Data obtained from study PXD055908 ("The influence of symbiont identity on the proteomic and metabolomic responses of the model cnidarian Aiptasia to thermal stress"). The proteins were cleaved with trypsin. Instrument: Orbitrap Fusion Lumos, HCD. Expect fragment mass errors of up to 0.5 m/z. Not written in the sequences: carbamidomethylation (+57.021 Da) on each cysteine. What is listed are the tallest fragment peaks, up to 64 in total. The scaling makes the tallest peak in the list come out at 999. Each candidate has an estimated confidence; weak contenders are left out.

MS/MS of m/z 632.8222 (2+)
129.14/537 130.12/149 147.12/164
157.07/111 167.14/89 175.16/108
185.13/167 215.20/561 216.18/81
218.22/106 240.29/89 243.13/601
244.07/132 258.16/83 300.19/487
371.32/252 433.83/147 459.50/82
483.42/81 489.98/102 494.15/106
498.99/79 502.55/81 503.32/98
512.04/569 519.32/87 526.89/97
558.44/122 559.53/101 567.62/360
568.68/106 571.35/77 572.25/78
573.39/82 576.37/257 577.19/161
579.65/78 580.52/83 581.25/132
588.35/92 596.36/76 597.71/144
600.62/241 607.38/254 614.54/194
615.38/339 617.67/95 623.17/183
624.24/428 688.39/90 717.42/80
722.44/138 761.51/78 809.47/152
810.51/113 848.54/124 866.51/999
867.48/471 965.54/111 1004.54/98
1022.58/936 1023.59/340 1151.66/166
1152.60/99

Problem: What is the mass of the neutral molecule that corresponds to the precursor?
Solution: Computed: 1263.630 Da. Method: (m/z − 1.00728) × 2.

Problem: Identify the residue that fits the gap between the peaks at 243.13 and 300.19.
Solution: Gap: 57.06 | Match: glycine (G) | Residue mass: 57.02

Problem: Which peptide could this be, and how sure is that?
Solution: {"IEGVGSDSGKTSK": "99%"}

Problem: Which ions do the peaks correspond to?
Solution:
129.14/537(y1-H2O) 130.12/149(unknown) 147.12/164(y1)
157.07/111(unknown) 167.14/89(unknown) 175.16/108(unknown)
185.13/167(unknown) 215.20/561(a2) 216.18/81(unknown)
218.22/106(unknown) 240.29/89(unknown) 243.13/601(b2)
244.07/132(unknown) 258.16/83(unknown) 300.19/487(b3)
371.32/252(a4) 433.83/147(y9^2+) 459.50/82(unknown)
483.42/81(y10^2+) 489.98/102(unknown) 494.15/106(unknown)
498.99/79(unknown) 502.55/81(unknown) 503.32/98(y5-NH3)
512.04/569(y11^2+) 519.32/87(unknown) 526.89/97(unknown)
558.44/122(unknown) 559.53/101(unknown) 567.62/360(unknown)
568.68/106(unknown) 571.35/77(unknown) 572.25/78(unknown)
573.39/82(unknown) 576.37/257(y12^2+) 577.19/161(unknown)
579.65/78(unknown) 580.52/83(unknown) 581.25/132(unknown)
588.35/92(unknown) 596.36/76(unknown) 597.71/144(unknown)
600.62/241(unknown) 607.38/254(y6) 614.54/194(unknown)
615.38/339(unknown) 617.67/95(unknown) 623.17/183(unknown)
624.24/428(precursor-H2O^2+) 688.39/90(unknown) 717.42/80(a8)
722.44/138(y7) 761.51/78(unknown) 809.47/152(y8)
810.51/113(unknown) 848.54/124(unknown) 866.51/999(y9)
867.48/471(y9 iso1) 965.54/111(y10) 1004.54/98(y11-H2O)
1022.58/936(y11) 1023.59/340(y11 iso1) 1151.66/166(y12)
1152.60/99(y12 iso1)

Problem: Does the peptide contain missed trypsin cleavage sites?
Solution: 1 left uncut: after K10.

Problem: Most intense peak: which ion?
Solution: The ion y9 accounts for m/z 866.51: the last 9 residues (GSDSGKTSK), charge 1+.

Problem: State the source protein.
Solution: Peptidyl-prolyl cis-trans isomerase (A0A913Y1W6), residues 142 to 154 (shared; other genes: 1).